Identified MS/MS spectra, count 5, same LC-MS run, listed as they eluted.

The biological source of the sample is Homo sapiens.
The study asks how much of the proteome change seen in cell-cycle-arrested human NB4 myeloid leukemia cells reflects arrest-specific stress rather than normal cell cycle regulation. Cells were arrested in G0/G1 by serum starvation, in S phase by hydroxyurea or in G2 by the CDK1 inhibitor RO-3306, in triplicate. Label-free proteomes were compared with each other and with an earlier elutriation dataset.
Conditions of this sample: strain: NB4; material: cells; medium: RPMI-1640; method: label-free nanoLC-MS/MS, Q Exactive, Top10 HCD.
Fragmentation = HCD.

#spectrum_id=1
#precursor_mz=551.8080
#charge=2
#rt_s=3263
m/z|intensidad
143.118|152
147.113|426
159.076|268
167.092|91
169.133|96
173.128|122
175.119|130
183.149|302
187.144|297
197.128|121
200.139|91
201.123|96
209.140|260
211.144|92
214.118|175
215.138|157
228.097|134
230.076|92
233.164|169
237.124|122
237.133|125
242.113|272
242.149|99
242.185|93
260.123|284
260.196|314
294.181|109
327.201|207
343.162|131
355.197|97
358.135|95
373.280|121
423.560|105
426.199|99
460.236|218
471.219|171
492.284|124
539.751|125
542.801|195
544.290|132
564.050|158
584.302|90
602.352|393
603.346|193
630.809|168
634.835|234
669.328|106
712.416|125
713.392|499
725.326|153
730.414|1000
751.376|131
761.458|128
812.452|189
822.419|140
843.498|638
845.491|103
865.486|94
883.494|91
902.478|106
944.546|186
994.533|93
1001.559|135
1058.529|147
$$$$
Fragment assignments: y1 +K 147.113 | y2 +L 260.196 | y3 +I 373.280 | y5 +ND 602.352 | y6 +Q 730.414 | y7 +I 843.498 | y8 +T 944.546 | y9 +G 1001.559 | b2 +TG 159.076 | b3 +T 260.123 | y2-18 242.185 | y6-17 713.392 | y9-18^2+ 492.284 | b3-18 242.113 | b4-18 355.197 | precursor-18^2+ 542.801 | internal TI-28 187.144 | internal TI-18 197.128 | internal TI 215.138 | internal ND 230.076 | internal IQ 242.149 | internal NDI 343.162 | internal QND 358.135 | internal IQND 471.219
Top candidate: TGTIQNDILK 99%

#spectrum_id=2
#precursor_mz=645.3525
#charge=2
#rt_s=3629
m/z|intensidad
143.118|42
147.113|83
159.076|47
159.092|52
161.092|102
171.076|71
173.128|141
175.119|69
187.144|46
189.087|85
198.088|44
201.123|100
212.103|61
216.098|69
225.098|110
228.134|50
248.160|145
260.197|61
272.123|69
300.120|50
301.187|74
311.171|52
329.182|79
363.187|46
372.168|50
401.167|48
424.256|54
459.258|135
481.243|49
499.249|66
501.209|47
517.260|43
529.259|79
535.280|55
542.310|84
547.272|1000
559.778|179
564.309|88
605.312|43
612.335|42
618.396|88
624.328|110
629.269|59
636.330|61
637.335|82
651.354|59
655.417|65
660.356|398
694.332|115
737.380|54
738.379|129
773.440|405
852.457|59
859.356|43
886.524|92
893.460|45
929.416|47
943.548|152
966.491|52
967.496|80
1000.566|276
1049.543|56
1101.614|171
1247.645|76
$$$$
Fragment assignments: y1 +K 147.113 | y2 +T 248.160 | y3 +D 363.187 | y5 +PS 547.272 | y6 +L 660.356 | y7 +L 773.440 | y8 +L 886.524 | y9 +G 943.548 | y10 +G 1000.566 | y11 +T 1101.614 | b2 +TS 189.087 | b6 517.260 | y5-18 529.259 | y11-18^2+ 542.310 | b2-18 171.076 | b3-18 272.123 | b6-18 499.249 | b7-18 612.335 | a2 161.092 | internal TG 159.076 | internal TGG-18 198.088 | internal TGG 216.098 | internal GGL 228.134 | internal PSD 300.120 | internal TGGL 329.182 | internal PSDT 401.167
Top candidate: TSTGGLLLPSDTK 99%

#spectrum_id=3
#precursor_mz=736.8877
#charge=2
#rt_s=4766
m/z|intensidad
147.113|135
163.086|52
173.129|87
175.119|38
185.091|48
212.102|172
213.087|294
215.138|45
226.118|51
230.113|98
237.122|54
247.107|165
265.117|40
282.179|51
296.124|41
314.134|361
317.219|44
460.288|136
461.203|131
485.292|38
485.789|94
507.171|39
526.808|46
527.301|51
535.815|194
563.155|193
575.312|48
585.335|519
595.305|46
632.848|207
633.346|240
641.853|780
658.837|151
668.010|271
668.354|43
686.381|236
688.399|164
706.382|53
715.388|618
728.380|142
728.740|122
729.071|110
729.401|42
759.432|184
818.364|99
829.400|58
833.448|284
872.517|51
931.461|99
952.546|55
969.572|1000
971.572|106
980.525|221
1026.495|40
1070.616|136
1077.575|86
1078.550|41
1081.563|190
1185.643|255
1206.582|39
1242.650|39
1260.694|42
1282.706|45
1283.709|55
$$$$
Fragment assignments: y1 +K 147.113 | y4 +ANK 460.288 | y5 +D 575.312 | y6 +L 688.399 | y7 +A 759.432 | y8 +L 872.517 | y9 +P 969.572 | y9^2+ 485.292 | y10 +T 1070.616 | y10^2+ 535.815 | y11 +D 1185.643 | y12 +P 1282.706 | y12^2+ 641.853 | y9-17 952.546 | y10-18^2+ 526.808 | y10-17^2+ 527.301 | y12-18^2+ 632.848 | y12-17^2+ 633.346 | a1 163.086 | precursor-17^2+ 728.380 | internal PD-28 185.091 | internal PD 213.087 | internal PLA 282.179 | internal PDT-18 296.124 | internal PDT 314.134 | internal PDTPLA 595.305 | y12 isotope 1283.709
Top candidate: [+43.0058]-FPDTPLALDANKK 99%

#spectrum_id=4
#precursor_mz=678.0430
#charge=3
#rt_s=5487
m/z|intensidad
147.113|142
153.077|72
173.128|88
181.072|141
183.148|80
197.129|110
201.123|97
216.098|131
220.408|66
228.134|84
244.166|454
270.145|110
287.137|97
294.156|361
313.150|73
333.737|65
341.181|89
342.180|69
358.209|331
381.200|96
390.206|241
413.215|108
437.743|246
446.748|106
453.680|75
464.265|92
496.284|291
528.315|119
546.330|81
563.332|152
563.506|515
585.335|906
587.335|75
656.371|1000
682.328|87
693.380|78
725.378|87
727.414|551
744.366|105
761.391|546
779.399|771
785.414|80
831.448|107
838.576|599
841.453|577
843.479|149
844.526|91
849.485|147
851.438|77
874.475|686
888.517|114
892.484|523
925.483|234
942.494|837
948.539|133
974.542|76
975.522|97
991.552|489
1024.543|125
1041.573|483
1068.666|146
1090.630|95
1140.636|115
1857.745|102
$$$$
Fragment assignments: y1 +K 147.113 | y2 +P 244.166 | y3 +N 358.209 | y5 +GL 528.315 | y6 +G 585.335 | y7 +A 656.371 | y8 +A 727.414 | y9 +N 841.453 | y10 +T 942.494 | y11 +V 1041.573 | y12 +V 1140.636 | b1 +[+43.0058]-H 181.072 | b2 +L 294.156 | b4 +LG 464.265 | b5 +V 563.332 | b7 +DT 779.399 | b7^2+ 390.206 | b8 +L 892.484 | b8^2+ 446.748 | b9 +V 991.552 | b9^2+ 496.284 | b10 +V 1090.630 | y3-17 341.181 | y10-17 925.483 | y11-17 1024.543 | b7-18 761.391 | b7-18^2+ 381.200 | b8-18 874.475 | b8-18^2+ 437.743 | b11-18^2+ 587.335 | a1 153.077 | internal VT-28 173.128 | internal VT 201.123 | internal TN 216.098 | internal LN 228.134 | internal TNA 287.137 | internal GGLN 342.180
Top candidate: [+43.0058]-HLLGVDTLVVTNAAGGLNPK 99%

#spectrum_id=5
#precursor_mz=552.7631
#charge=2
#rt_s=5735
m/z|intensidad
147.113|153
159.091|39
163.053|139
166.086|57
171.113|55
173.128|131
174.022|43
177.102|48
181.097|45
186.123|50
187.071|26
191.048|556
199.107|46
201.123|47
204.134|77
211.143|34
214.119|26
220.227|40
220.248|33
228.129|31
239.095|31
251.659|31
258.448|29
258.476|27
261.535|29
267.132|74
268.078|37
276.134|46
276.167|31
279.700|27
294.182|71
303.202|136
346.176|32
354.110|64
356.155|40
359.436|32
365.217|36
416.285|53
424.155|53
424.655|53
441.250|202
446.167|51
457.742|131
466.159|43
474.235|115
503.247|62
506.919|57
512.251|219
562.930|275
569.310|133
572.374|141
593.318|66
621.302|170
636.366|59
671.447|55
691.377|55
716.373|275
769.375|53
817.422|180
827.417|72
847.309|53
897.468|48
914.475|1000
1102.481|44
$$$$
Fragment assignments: y1 +K 147.113 | y2 +F 294.182 | y3 +F 441.250 | y4 +Q 569.310 | y5 +F 716.373 | y6 +T 817.422 | y7 +P 914.475 | y7^2+ 457.742 | b1 +[+43.0058]-M[+15.9949] 191.048 | a1 163.053 | internal PT-28 171.113 | internal PT-18 181.097 | internal PT 199.107 | internal FQ 276.134 | internal PTF 346.176 | internal PTFQ 474.235 | internal PTFQF 621.302
Top candidate: [+43.0058]-M[+15.9949]PTFQFFK 99%